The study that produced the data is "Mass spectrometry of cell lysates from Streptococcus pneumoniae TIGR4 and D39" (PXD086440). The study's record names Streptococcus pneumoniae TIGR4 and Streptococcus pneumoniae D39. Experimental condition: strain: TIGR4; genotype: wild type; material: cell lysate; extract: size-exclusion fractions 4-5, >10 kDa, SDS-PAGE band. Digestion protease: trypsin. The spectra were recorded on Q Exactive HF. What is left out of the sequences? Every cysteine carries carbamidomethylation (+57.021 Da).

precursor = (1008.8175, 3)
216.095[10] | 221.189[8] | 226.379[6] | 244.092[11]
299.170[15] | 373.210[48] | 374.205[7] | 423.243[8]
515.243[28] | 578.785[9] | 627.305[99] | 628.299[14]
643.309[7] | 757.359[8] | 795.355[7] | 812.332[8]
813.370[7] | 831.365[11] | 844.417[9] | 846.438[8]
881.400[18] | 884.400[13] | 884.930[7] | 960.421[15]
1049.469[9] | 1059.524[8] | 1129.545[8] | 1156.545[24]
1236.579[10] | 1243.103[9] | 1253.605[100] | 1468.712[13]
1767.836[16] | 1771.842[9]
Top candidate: IANENTGEVSNKPSDSKPPVEESNQPEK - 90%
Modified residues: none
Chemical formula: C125H202N36O51
Calculated monoisotopic mass: 3023.4320 Da
Share of listed intensity explained: 71%
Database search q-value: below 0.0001
From protein: Immunoglobulin A1 protease (iga, Q97QP7)
Organism: Streptococcus pneumoniae
Residues whose order the peaks leave open: I1-N3, E4-T6, G7-K12, P13-D15, S16-K17, P19-V20, E21-Q25, P26-K28
Identified fragments: [(373.210, "y3"), (960.421, "y8"), (1156.545, "y10"), (578.785, "y10++"), (1253.605, "y11"), (627.305, "y11++"), (1468.712, "y13"), (1767.836, "y16"), (299.170, "b3"), (643.309, "b6"), (1771.842, "b17"), (813.370, "y7-H2O"), (1236.579, "y11-NH3"), (812.332, "b8-NH3"), (244.092, "int(NE)"), (515.243, "int(PSDSK)")]